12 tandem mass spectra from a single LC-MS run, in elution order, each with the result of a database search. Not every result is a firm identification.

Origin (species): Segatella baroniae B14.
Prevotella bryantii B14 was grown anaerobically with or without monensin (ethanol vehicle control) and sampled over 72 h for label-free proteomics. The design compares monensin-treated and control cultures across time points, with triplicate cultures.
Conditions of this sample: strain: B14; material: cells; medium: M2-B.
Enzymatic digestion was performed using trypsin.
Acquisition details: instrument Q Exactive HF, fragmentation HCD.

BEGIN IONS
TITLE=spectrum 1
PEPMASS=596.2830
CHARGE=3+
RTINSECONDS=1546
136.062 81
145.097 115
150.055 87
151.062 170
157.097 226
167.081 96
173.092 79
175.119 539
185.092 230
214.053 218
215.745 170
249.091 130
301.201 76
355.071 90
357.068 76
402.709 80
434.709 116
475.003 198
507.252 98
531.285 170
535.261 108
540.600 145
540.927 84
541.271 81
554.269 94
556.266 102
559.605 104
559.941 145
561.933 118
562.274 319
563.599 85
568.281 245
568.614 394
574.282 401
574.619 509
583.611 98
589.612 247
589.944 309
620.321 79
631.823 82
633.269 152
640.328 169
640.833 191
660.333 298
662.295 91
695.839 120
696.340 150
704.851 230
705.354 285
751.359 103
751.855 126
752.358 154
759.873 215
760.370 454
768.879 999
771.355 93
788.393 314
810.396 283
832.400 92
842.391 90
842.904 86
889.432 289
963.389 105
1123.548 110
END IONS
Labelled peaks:
175.119: y1+
531.285: y4+
660.333: y5+
788.393: y6+
889.432: y7+
1123.548: y9+
562.274: y9++
640.328: y10++
704.851: y11++
768.879: y12++
842.391: y13++
561.933: y13+++
249.091: b2+
662.295: b5+
771.355: y6-NH3+
631.823: y10-NH3++
695.839: y11-H2O++
696.340: y11-NH3++
759.873: y12-H2O++
760.370: y12-NH3++
810.396: y13-CH4SO++
185.092: b2-CH4SO+
832.400: b7-CH4SO+
574.282: prec-CH4SO+++
589.612: prec-H2O+++
589.944: prec-NH3+++
574.619: prec-CH4SO+++ isotope
640.833: y10++ isotope
705.354: y11++ isotope
Matches:
* TM[Oxidation]QERPHTQEQLDR with an M+2 precursor | confident

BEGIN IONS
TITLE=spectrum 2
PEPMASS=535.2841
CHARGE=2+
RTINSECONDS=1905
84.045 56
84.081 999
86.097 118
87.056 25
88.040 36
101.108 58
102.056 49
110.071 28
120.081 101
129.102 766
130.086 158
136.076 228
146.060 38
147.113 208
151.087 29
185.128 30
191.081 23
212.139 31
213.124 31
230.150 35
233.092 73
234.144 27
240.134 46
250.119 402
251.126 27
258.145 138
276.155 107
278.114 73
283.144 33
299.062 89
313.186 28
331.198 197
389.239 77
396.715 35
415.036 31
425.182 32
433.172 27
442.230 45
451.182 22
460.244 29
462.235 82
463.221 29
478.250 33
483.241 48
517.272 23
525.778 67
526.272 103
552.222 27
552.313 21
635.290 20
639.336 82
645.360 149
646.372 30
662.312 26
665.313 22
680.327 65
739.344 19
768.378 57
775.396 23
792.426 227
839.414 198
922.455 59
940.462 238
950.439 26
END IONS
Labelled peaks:
147.113: y1+
276.155: y2+
389.239: y3+
639.336: y5+
768.378: y6+
839.414: y7+
940.462: y8+
230.150: b2+
680.327: b6+
922.455: b8+
129.102: y1-H2O+
130.086: y1-NH3+
258.145: y2-H2O+
212.139: b2-H2O+
213.124: b2-NH3+
662.312: b6-H2O+
775.396: b7-H2O+
101.108: a1+
525.778: prec-H2O++
526.272: prec-NH3++
451.182: internal-AESY
84.045: imm(E-H2O)
84.081: imm(K-NH3)
86.097: imm(L/I)
102.056: imm(E)
136.076: imm(Y)
Matches:
* KTAESYIEK with an M+1 precursor | confident

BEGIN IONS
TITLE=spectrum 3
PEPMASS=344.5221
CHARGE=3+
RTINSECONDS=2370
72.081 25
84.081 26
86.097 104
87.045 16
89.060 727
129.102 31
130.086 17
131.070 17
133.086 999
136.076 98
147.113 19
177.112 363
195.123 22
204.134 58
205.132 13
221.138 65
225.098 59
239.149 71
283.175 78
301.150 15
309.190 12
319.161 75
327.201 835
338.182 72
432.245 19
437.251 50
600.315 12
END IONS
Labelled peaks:
147.113: y1+
204.134: y2+
319.161: y3+
432.245: y4+
225.098: b2+
338.182: b3+
437.251: b4+
600.315: b5+
129.102: y1-H2O+
130.086: y1-NH3+
301.150: y3-H2O+
72.081: imm(V)
84.081: imm(K-NH3)
86.097: imm(L/I)
136.076: imm(Y)
Matches:
* SHIVYLN[Deamidated]GK | confident

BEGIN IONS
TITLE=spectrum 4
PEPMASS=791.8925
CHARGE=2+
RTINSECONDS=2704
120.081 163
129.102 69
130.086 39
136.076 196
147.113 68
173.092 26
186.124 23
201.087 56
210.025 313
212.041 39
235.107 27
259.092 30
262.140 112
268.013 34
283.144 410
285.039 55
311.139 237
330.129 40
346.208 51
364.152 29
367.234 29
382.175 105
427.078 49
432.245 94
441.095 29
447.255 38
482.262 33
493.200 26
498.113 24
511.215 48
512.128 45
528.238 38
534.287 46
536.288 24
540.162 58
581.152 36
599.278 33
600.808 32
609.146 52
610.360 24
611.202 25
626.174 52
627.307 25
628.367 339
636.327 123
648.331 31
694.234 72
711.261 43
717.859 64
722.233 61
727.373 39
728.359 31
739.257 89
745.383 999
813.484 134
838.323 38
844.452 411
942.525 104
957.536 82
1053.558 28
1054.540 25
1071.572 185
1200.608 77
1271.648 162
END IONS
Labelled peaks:
147.113: y1+
262.140: y2+
432.245: y4+
628.367: y6+
813.484: y8+
942.525: y9+
1071.572: y10+
536.288: y10++
1200.608: y11+
600.808: y11++
1271.648: y12+
636.327: y12++
717.859: y13++
311.139: b2+
382.175: b3+
511.215: b4+
129.102: y1-H2O+
130.086: y1-NH3+
610.360: y6-H2O+
1053.558: y10-H2O+
1054.540: y10-NH3+
283.144: a2+
173.092: internal-AE-CO
186.124: internal-GK
201.087: internal-AE
235.107: internal-YA
259.092: internal-EE
330.129: internal-AEE
364.152: internal-YAE
367.234: internal-PVGI
482.262: internal-PVGID
120.081: imm(F)
136.076: imm(Y)
Matches:
* FYAEEEGKPVGIDK with an M+1 precursor | confident

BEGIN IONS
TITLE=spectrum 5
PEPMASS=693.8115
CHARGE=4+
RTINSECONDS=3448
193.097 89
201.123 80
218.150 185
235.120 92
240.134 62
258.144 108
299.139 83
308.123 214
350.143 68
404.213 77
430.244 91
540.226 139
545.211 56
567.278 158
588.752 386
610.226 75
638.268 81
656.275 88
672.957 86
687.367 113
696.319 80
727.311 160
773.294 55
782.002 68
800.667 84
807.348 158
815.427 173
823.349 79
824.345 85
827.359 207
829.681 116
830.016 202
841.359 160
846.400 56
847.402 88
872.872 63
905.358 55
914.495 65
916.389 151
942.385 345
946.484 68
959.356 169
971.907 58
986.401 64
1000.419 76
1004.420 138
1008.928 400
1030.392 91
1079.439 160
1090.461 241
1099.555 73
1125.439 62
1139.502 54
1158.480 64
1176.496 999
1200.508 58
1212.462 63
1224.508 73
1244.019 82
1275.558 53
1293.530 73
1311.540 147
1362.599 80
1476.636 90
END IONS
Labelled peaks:
218.150: y2+
404.213: y4+
567.278: y5+
696.319: y6+
827.359: y7+
942.385: y8+
1079.439: y9+
540.226: y9++
1176.496: y10+
588.752: y10++
1275.558: y11+
1362.599: y12+
1476.636: y13+
807.348: y14++
872.872: y15++
916.389: y16++
1008.928: y18++
672.957: y18+++
1090.461: y19++
727.311: y19+++
1200.508: y21++
800.667: y21+++
1244.019: y22++
829.681: y22+++
846.400: b16++
201.123: y2-NH3+
1158.480: y10-H2O+
971.907: y17-NH3++
1000.419: y18-NH3++
235.120: internal-PH
240.134: internal-GIS-H2O
258.144: internal-GIS
308.123: internal-SGY
350.143: internal-PHD
610.226: internal-PHDME
773.294: internal-PHDMEY
830.016: y22+++ isotope
Matches:
* LGISGYYGQSMHNSVPHDMEYGEAK with an M+2 precursor | confident

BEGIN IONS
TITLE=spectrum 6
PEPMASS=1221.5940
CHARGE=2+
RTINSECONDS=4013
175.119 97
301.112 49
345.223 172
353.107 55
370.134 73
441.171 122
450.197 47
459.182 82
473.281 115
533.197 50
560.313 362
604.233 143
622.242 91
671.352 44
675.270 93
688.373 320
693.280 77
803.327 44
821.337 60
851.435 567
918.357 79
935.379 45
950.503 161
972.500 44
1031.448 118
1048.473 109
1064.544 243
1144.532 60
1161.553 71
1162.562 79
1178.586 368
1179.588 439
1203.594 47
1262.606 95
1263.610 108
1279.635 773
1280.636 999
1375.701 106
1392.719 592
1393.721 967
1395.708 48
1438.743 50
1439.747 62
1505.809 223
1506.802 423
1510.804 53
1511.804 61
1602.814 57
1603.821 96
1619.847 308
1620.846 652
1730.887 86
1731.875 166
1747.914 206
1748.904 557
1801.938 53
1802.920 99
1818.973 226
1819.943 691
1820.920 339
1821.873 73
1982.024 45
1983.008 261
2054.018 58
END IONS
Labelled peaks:
175.119: y1+
345.223: y3+
473.281: y4+
560.313: y5+
688.373: y6+
851.435: y7+
950.503: y8+
1064.544: y9+
1178.586: y10+
1279.635: y11+
1392.719: y12+
1505.809: y13+
1748.904: y15+
2054.018: y18+
301.112: b4+
459.182: b6+
622.242: b7+
693.280: b8+
821.337: b9+
671.352: y6-NH3+
1161.553: y10-NH3+
1262.606: y11-NH3+
1375.701: y12-NH3+
1602.814: y14-H2O+
1730.887: y15-H2O+
1731.875: y15-NH3+
370.134: b5-H2O+
441.171: b6-H2O+
604.233: b7-H2O+
675.270: b8-H2O+
803.327: b9-H2O+
918.357: b10-H2O+
1031.448: b11-H2O+
1144.532: b12-H2O+
1162.562: y10-NH3+ isotope
1179.588: y10+ isotope
1263.610: y11-NH3+ isotope
1280.636: y11+ isotope
1393.721: y12+ isotope
1506.802: y13+ isotope
1603.821: y14-H2O+ isotope
Matches:
* GDGASAYAQN[Deamidated]LLTNNVYQSQGIR with an M+1 precursor | possible
* GDGASAYAQNLLTNNVYQSQGIR with an M+2 precursor | unlikely
* GDGASAYAQNLLTN[Deamidated]NVYQSQGIR with an M+1 precursor | unlikely
A deamidated peptide is hard to tell from a heavier isotope of the unmodified one.

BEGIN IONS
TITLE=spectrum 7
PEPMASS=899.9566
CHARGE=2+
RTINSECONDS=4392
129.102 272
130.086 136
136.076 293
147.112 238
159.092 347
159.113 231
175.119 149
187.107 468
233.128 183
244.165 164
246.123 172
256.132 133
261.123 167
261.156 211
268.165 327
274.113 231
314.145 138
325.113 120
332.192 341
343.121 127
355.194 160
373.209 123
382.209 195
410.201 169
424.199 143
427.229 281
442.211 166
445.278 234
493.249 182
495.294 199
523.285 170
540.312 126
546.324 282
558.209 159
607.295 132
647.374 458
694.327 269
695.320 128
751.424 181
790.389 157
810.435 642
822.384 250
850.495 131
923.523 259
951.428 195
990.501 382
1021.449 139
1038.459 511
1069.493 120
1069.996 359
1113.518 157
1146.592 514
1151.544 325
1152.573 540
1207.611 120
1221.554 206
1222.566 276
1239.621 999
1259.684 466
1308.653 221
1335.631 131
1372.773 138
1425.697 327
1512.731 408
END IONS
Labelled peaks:
147.112: y1+
261.156: y2+
332.192: y3+
445.278: y4+
546.324: y5+
647.374: y6+
810.435: y7+
923.523: y8+
1239.621: y11+
1425.697: y12+
1512.731: y13+
187.107: b2+
373.209: b4+
1151.544: b10+
129.102: y1-H2O+
130.086: y1-NH3+
268.165: b3-H2O+
355.194: b4-H2O+
1335.631: b12-H2O+
159.113: a2+
136.076: imm(Y)
159.092: imm(W)
Matches:
* VSVSWSNDIYTTLANK with an M+1 precursor | confident

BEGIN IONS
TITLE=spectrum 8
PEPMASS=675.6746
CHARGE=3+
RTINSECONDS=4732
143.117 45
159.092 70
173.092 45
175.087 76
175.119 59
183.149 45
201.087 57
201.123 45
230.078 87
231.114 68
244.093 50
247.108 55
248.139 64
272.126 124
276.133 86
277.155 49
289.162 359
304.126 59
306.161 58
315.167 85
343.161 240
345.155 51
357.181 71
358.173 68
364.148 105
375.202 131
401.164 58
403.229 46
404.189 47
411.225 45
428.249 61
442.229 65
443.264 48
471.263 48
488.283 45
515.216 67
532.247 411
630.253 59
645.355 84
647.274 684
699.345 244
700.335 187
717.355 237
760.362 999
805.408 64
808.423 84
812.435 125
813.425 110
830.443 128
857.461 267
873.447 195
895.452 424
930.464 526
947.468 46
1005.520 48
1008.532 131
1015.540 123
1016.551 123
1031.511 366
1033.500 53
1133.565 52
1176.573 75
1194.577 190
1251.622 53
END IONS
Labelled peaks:
175.119: y1+
289.162: y2+
404.189: y3+
532.247: y4+
647.274: y5+
760.362: y6+
873.447: y7+
930.464: y8+
1031.511: y9+
1194.577: y10+
276.133: b2+
375.202: b3+
488.283: b4+
717.355: b6+
830.443: b7+
515.216: y4-NH3+
630.253: y5-NH3+
1176.573: y10-H2O+
358.173: b3-NH3+
471.263: b4-NH3+
699.345: b6-H2O+
700.335: b6-NH3+
812.435: b7-H2O+
1133.565: b10-H2O+
248.139: a2+
230.078: internal-ND
244.093: internal-DQ
277.155: internal-IY
343.161: internal-IND
442.229: internal-VIND
Matches:
* QFVINDIYTGIIDQDNR with an M+1 precursor | confident

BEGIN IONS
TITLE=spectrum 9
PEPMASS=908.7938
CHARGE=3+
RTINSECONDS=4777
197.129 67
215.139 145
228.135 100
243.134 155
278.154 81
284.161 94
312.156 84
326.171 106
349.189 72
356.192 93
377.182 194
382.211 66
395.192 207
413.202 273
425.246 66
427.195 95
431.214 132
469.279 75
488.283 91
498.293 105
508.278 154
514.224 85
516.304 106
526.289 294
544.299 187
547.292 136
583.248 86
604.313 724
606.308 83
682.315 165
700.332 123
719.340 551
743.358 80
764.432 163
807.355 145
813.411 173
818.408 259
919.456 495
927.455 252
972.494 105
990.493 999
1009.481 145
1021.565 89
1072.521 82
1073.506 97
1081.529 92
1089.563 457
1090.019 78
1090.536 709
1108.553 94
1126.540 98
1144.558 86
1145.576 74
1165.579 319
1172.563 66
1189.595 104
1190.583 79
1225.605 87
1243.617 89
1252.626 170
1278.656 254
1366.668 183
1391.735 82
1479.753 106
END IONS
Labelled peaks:
278.154: y2+
349.189: y3+
547.292: y5+
604.313: y6+
719.340: y7+
818.408: y8+
919.456: y9+
990.493: y10+
1089.563: y11+
1252.626: y12+
1366.668: y13+
1479.753: y14+
243.134: b2+
431.214: b4+
544.299: b5+
1144.558: b12+
1243.617: b13+
1081.529: y22-NH3++
326.171: b3-H2O+
413.202: b4-H2O+
526.289: b5-H2O+
1126.540: b12-H2O+
1225.605: b13-H2O+
215.139: a2+
516.304: a5+
228.135: internal-LN
377.182: internal-NYV
427.195: internal-PGSNA
514.224: internal-PGSNAS
Matches:
* ELTSLPGSNASSVLNYVATVDGPTAMK with an M+2 precursor | confident

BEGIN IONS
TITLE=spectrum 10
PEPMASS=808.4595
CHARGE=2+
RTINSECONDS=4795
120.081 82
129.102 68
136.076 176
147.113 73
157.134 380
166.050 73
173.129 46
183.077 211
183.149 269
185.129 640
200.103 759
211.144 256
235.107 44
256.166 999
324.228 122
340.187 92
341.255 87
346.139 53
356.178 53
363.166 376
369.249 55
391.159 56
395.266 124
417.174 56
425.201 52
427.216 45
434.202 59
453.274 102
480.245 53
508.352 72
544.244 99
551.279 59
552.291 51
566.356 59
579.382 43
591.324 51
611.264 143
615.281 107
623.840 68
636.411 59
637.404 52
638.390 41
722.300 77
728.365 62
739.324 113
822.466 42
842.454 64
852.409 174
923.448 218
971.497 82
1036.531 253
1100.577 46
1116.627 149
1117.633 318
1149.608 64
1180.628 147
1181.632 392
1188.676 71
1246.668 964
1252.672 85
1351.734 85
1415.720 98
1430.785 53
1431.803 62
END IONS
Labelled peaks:
147.113: y1+
425.201: y3+
611.264: y5+
739.324: y6+
852.409: y7+
923.448: y8+
1036.531: y9+
1149.608: y10+
1246.668: y11+
623.840: y11++
1430.785: y13+
185.129: b2+
256.166: b3+
369.249: b4+
579.382: b6+
129.102: y1-H2O+
722.300: y6-NH3+
157.134: a2+
341.255: a4+
183.149: internal-LP-CO
211.144: internal-LP
324.228: internal-LPI
395.266: internal-IALP
508.352: internal-PIIAL
636.411: internal-PIIALQ
136.076: imm(Y)
Matches:
* AIALPIIALQGEYDK with an M+1 precursor | confident

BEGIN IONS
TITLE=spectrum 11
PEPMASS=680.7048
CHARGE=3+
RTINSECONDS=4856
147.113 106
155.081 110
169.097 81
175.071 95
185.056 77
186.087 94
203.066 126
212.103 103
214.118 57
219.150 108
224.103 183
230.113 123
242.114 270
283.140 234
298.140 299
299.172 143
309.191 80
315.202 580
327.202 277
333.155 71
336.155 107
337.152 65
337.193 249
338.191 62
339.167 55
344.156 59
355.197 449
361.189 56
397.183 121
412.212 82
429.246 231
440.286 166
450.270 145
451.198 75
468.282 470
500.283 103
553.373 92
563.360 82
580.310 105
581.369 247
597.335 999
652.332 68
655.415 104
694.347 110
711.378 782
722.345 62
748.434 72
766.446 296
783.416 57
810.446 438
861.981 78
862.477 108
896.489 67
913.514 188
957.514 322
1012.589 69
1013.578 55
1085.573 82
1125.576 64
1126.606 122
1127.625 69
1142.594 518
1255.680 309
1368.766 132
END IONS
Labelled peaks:
147.113: y1+
315.202: y3+
429.246: y4+
500.283: y5+
597.335: y6+
299.172: y6++
711.378: y7+
810.446: y8+
957.514: y9+
1085.573: y10+
1142.594: y11+
1255.680: y12+
1368.766: y13+
861.981: y17++
203.066: b2+
580.310: y6-NH3+
694.347: y7-NH3+
1125.576: y11-NH3+
185.056: b2-H2O+
298.140: b3-H2O+
652.332: b7-H2O+
175.071: a2+
155.081: internal-PG
169.097: internal-PA
186.087: internal-GQ
212.103: internal-NP
214.118: internal-VN
224.103: internal-PGS-H2O
242.114: internal-PGS
283.140: internal-NPA
333.155: internal-GQF
355.197: internal-SIPG
361.189: internal-FVN
397.183: internal-NPAN
468.282: internal-PGSII
581.369: internal-PGSIIL
862.477: y17++ isotope
Matches:
* DSIPGSIILGQFVNPANPAK with an M+2 precursor | confident

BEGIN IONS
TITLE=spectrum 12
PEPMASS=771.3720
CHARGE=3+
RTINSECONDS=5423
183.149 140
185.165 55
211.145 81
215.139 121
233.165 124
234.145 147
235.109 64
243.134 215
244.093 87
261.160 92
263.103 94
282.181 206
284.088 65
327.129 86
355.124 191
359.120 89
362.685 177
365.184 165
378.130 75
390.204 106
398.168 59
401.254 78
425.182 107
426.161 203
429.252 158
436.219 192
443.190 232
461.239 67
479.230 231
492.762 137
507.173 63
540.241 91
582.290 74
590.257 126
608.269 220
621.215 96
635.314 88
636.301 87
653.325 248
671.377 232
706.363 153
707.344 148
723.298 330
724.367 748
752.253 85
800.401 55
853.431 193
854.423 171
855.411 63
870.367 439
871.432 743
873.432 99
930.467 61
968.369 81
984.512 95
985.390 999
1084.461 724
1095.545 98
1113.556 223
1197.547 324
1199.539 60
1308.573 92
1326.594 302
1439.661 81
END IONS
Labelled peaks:
234.145: y2+
365.184: y3+
479.230: y4+
608.269: y5+
723.298: y6+
870.367: y7+
985.390: y8+
1084.461: y9+
1197.547: y10+
1326.594: y11+
1439.661: y12+
443.190: b5+
540.241: b6+
653.325: b7+
724.367: b8+
871.432: b9+
984.512: b10+
1113.556: b11+
590.257: y5-H2O+
968.369: y8-NH3+
1308.573: y11-H2O+
284.088: b3-NH3+
355.124: b4-NH3+
425.182: b5-H2O+
426.161: b5-NH3+
635.314: b7-H2O+
636.301: b7-NH3+
707.344: b8-NH3+
1095.545: b11-H2O+
183.149: internal-PI-CO
211.145: internal-PI
215.139: internal-IE-CO
233.165: internal-FI-CO
235.109: internal-DF-CO
243.134: internal-IE
244.093: internal-EN
261.160: internal-FI
263.103: internal-DF
282.181: internal-API
359.120: internal-DEN
378.130: internal-DFD
390.204: internal-FIE
429.252: internal-PIAF
461.239: internal-AFIE
507.173: internal-DFDE
671.377: internal-PIAFIE
Matches:
* QGDAAPIAFIELVDFDENMSK with an M+2 precursor | confident